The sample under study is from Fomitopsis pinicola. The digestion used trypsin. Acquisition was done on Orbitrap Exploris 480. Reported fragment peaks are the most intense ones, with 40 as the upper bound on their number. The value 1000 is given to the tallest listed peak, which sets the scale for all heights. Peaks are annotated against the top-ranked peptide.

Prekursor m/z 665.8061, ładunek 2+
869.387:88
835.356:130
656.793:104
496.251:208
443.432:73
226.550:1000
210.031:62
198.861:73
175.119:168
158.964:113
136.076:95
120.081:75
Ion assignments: 175.119 y1, 496.251 y4, 835.356 b7, 656.793 p-H2O++, 120.081 immonium F, 136.076 immonium Y
Assignment: ASFREEDSYAR [tentative, 60%] or anything else [tentative, 40%]
Measured neutral mass: 1329.598 Da